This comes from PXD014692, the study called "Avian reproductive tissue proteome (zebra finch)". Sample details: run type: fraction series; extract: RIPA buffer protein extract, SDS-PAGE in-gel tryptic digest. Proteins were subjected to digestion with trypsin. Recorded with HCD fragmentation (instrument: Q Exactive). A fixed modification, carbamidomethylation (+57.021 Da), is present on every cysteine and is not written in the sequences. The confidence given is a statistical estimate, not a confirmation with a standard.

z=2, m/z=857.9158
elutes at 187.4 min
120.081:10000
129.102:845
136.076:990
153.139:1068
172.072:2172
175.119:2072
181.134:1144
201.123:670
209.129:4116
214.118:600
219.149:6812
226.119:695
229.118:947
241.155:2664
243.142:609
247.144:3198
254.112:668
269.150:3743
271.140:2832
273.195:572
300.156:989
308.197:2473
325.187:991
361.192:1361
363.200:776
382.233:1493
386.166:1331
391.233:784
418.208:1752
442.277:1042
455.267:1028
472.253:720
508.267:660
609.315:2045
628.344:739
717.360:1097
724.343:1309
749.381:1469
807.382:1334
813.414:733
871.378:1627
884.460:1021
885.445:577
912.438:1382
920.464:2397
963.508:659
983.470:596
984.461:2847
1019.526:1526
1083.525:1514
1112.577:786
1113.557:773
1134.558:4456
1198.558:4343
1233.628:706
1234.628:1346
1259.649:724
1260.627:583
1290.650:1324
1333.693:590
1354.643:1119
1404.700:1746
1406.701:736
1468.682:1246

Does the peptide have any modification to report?
Yes, the peptide has oxidation on M9.

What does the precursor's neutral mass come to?
1713.817 Da, obtained as 2 × (m/z − 1.00728).

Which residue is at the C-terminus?
R, that is, arginine.

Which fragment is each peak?
175.119 -> y1, 508.267 -> y3, 609.315 -> y4, 724.343 -> y5, 871.378 -> y6, 984.461 -> y7, 1083.525 -> y8, 1198.558 -> y9, 1468.682 -> y12, 247.144 -> b2, 418.208 -> b4, 1354.643 -> b12, 807.382 -> y6-64, 920.464 -> y7-64, 1019.526 -> y8-64, 1134.558 -> y9-64, 1233.628 -> y10-64, 1290.650 -> y11-64, 1404.700 -> y12-64, 219.149 -> a2, 271.140 -> internal-VNG, 386.166 -> internal-NGVD, 120.081 -> imm F

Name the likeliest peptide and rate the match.
FVNGVDVLM[Oxidation]DTFWR (confidence 0.99)

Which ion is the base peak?
Assignment for m/z 120.081: imm F, i.e. the immonium ion of phenylalanine.

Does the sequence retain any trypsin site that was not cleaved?
Zero.

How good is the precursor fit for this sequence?
The calculated m/z is 857.9165, so the error is -0.8 ppm.